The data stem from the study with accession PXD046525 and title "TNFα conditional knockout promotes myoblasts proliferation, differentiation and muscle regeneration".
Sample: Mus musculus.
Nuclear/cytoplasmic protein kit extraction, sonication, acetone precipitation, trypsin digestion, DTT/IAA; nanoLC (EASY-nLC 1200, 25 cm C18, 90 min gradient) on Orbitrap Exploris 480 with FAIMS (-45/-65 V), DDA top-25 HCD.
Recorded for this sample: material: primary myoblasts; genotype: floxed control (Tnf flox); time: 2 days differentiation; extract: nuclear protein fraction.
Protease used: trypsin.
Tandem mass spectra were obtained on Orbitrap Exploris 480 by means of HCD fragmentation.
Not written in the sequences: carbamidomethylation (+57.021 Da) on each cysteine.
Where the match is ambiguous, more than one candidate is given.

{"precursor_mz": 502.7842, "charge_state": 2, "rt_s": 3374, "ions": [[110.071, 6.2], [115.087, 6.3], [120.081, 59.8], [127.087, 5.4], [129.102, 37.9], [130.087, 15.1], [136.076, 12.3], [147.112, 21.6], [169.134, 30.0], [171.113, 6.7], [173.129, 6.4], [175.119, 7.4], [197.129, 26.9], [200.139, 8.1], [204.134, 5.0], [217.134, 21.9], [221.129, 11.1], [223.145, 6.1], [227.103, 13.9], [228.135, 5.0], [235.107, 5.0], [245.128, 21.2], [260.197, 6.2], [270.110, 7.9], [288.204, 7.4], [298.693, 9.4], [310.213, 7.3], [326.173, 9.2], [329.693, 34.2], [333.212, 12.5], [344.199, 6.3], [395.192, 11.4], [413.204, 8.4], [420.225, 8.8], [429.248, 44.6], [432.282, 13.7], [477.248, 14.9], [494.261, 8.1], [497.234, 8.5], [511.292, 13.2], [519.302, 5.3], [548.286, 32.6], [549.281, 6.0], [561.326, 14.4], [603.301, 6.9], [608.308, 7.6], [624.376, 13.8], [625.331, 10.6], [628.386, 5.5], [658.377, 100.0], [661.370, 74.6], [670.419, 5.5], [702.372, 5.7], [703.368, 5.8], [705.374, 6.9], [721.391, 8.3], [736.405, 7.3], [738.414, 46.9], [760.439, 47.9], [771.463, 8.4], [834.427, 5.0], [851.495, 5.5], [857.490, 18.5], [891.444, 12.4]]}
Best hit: FPVLAGCLK
Estimated confidence: 99%
Formula: C47H77N11O11S | Theoretical neutral mass: 1003.5525 Da | Error: +1.4 ppm | Share of listed intensity explained: 43% | Bonds covered: 8 of 8 | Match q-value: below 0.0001 | Source protein: DNA-dependent protein kinase catalytic subunit (Prkdc, P97313) | Observed mass: 1003.554 Da | Residues the ladder does not order: none
What each peak is:
ion	m/z
y6	661.370
imm F	120.081
y7	760.439
y8++	429.248
y1-H2O	129.102
y5	548.286
a2	217.134
y1	147.112
b2	245.128
y8	857.490
y1-NH3	130.087
y4	477.248
y3	420.225
int PVL	310.213
b3	344.199
y2	260.197
Likely also present: LKGPDINLPEVSVK (3+), giving y3 333.212, y4 432.282, y5 561.326, y6 658.377, b7 738.414, y7 771.463, b8 851.495